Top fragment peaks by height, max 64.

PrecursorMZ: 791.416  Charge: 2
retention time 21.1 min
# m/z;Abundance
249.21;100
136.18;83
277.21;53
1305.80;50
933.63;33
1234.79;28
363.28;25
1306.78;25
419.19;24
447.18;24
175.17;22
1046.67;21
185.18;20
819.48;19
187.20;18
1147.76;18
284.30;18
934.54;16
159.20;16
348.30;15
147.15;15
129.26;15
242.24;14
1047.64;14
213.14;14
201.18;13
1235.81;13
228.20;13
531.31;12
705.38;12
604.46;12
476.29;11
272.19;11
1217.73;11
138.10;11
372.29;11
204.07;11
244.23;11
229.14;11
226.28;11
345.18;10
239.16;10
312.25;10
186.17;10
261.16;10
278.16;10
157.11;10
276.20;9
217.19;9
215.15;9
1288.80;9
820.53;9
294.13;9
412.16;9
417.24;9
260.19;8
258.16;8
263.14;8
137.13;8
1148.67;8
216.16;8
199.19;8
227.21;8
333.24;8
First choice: YIASTLNNTQISTR
Confidence: 0.99
PTMs: none | Calculated monoisotopic mass: 1580.8158 Da | Bond coverage: 12 of 13 | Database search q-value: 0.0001 | Taxon: Apis mellifera | Precursor neutral mass: 1580.817 Da | Order not fixed by the main ion series: Y1-I2
Marked peaks: a2 = 249.21; b2 = 277.21; y12 = 1305.80; y8 = 933.63; y11 = 1234.79; y3 = 363.28; y1 = 175.17; y9 = 1046.67; y7 = 819.48; y10 = 1147.76; y8 13C = 934.54; b3 = 348.30; y9 13C = 1047.64; y11 13C = 1235.81; y6 = 705.38; y5 = 604.46; y4 = 476.29; y11-NH3 = 1217.73; y1-H2O = 157.11; y2 = 276.20; b12-H2O or y12-NH3 = 1288.80; y7 13C = 820.53; b4-H2O = 417.24; y10 13C = 1148.67

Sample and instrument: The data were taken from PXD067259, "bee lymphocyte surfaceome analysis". The sample was taken from Apis mellifera. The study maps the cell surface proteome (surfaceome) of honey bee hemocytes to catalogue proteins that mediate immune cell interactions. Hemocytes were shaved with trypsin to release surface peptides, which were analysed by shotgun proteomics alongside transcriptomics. Hemolymph hemocytes pelleted, washed with EDTA-DPBS or EDTA-ABC, cell-surface shaving with trypsin 1 h at 37°C, supernatant further digested 16 h, Omix tip cleanup; nano LC (uPAC column) on Orbitrap Exploris 240, 60 min DDA shotgun. Recorded for this sample: material: hemocytes; extract: cell-surface tryptic shaving peptides. Digestion of the proteins employed trypsin. Spectra were acquired by HCD fragmentation; the instrument was Orbitrap Exploris 240. Low-resolution MS/MS; allow 0.5 m/z on fragment masses.